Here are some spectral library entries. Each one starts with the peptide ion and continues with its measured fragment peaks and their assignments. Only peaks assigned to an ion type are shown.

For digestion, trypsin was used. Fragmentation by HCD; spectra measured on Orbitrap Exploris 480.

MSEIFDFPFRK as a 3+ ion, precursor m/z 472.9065
104.053, 100 imm M
120.081, 100 imm F
129.103, 13 y1-H2O+
189.087, 16 internal-SE-CO
191.086, 12 a2+
201.070, 11 b2-H2O+
215.140, 25 internal-EI-CO
217.082, 52 internal-SE
219.081, 10 b2+
243.134, 11 internal-EI
263.104, 12 internal-FD
274.174, 19 y4++
330.115, 14 b3-H2O+
330.166, 22 internal-SEI
347.705, 23 y5++
348.123, 14 b3+
376.185, 10 internal-IFD
450.283, 11 y3+
461.210, 9 b4+
478.754, 18 y7++
535.293, 18 y8++
547.336, 87 y4+
590.805, 8 y9-H2O++
643.334, 27 y10++
694.407, 55 y5+
809.432, 37 y6+
956.498, 53 y7+
1069.592, 16 y8+
Certainty: very strong

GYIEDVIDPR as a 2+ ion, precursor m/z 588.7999
136.076, 6 imm Y
175.119, 3 y1+
193.097, 22 a2+
215.139, 4 internal-IE-CO
221.092, 19 b2+
243.134, 7 internal-IE
255.146, 2 y2-NH3+
272.172, 100 y2+
328.186, 1 internal-DVI
334.176, 8 b3+
358.161, 8 internal-IED
387.200, 3 y3+
435.227, 1 a4+
457.228, 1 internal-IEDV
463.216, 2 b4+
500.284, 7 y4+
560.239, 1 b5-H2O+
578.244, 2 b5+
599.352, 11 y5+
649.321, 1 a6+
659.302, 1 b6-H2O+
677.315, 3 b6+
714.379, 27 y6+
825.414, 3 y7-H2O+
843.422, 40 y7+
956.508, 11 y8+
Certainty: very strong

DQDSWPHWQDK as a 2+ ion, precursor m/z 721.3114
129.103, 5 y1-H2O+
130.087, 3 y1-NH3+
147.113, 7 y1+
159.092, 10 imm W
207.125, 2 internal-PH-CO
216.099, 3 a2+
226.084, 5 b2-H2O+
227.066, 8 b2-NH3+
235.119, 9 internal-PH
244.093, 32 b2+
262.140, 11 y2+
341.110, 2 b3-H2O+
342.093, 9 b3-NH3+
359.120, 23 b3+
372.190, 3 y3-H2O+
373.175, 4 y3-NH3+
390.199, 8 y3+
405.699, 4 y6++
421.203, 4 internal-WPH
428.142, 15 b4-H2O+
429.128, 8 b4-NH3+
446.153, 21 b4+
542.257, 3 y8++
549.258, 5 internal-PHWQ
576.279, 27 y4+
599.767, 4 y9++
614.223, 11 b5-H2O+
654.794, 3 y10-H2O++
655.286, 8 y10-NH3++
663.800, 3 y10++
664.288, 12 internal-PHWQD
712.305, 5 parent-H2O++
712.803, 7 parent-NH3++
713.336, 20 y5+
792.382, 4 y6-H2O+
810.391, 100 y6+
866.341, 5 b7+
996.466, 11 y7+
1052.429, 5 b8+
1083.505, 13 y8+
1180.490, 5 b9+
1198.528, 20 y9+
Certainty: very strong

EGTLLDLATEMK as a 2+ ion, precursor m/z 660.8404
102.055, 6 a1+
129.102, 5 y1-H2O+
147.113, 5 y1+
169.061, 5 b2-H2O+
187.071, 9 b2+
270.109, 18 b3-H2O+
278.154, 13 y2+
288.120, 20 b3+
342.204, 20 internal-LLD
383.193, 31 b4-H2O+
401.204, 6 b4+
407.196, 7 y3+
496.281, 14 b5-H2O+
508.243, 18 y4+
579.282, 25 y5+
611.305, 6 b6-H2O+
692.365, 26 y6+
789.385, 6 y7-H2O+
807.393, 100 y7+
920.477, 83 y8+
1033.569, 23 y9+
Certainty: very strong

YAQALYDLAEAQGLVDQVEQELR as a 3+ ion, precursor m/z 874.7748
101.071, 14 imm Q
102.055, 14 imm E
136.076, 17 imm Y
175.120, 28 y1+
235.112, 13 b2+
363.165, 21 b3+
417.246, 16 y3+
434.206, 25 b4+
528.268, 46 y4-NH3+
545.303, 14 y4+
547.289, 25 b5+
674.345, 59 y5+
773.420, 23 y6+
901.485, 33 y7+
999.479, 22 y8-NH3+
1016.500, 100 y8+
1115.570, 68 y9+
1285.677, 38 y11+
1394.646, 16 b13+
Certainty: very strong